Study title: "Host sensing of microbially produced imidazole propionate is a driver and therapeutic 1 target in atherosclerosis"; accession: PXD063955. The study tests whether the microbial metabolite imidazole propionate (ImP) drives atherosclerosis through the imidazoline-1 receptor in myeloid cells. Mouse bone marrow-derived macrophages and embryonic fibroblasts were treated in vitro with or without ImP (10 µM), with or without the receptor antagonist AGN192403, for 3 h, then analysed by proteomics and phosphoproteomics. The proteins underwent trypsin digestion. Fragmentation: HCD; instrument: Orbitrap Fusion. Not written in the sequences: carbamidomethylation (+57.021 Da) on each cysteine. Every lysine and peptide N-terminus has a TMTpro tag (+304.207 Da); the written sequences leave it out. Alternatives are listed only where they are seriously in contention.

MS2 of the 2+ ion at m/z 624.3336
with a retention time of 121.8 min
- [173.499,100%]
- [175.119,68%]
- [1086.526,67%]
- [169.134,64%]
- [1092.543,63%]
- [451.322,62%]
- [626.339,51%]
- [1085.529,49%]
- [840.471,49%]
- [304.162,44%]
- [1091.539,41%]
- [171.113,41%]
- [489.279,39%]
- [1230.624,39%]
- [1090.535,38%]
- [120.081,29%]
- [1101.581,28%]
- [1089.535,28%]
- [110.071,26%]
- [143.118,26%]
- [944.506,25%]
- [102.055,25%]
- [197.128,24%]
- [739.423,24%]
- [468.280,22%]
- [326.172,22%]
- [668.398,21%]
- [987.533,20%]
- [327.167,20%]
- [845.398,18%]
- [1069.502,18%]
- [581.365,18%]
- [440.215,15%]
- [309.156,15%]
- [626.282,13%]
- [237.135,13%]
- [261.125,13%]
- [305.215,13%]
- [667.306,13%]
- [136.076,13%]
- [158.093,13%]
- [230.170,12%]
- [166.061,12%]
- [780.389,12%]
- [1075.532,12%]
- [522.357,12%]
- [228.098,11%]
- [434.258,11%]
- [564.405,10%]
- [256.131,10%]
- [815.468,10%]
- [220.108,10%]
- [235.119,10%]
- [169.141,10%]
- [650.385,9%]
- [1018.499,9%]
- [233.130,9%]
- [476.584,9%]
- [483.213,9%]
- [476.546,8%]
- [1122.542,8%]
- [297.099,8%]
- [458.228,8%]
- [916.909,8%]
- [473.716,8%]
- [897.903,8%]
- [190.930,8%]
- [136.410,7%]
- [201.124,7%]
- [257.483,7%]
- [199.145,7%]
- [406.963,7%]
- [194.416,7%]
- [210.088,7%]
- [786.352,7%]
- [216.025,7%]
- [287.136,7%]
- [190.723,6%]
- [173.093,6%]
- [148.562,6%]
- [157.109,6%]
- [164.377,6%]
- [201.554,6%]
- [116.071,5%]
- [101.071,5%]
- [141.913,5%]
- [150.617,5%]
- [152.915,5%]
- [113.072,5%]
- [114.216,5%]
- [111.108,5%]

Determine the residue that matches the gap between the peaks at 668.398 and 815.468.
The spacing comes out at 147.070. That corresponds to phenylalanine (F), residue mass 147.068.

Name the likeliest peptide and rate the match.
YISFEER 99%

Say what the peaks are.
102.055: immonium E
120.081: immonium F
136.076: immonium Y
157.109: y(1)-H2O
158.093: y(1)-NH3
175.119: y(1)
287.136: y(2)-NH3
304.162: y(2)
305.215: tag ion
468.280: b(1)
581.365: b(2)
650.385: b(3)-H2O
667.306: y(5)
668.398: b(3)
780.389: y(6)
815.468: b(4)
944.506: b(5)

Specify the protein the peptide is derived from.
Four and a half LIM domains protein 2 (Fhl2, O70433), residues 236 to 242.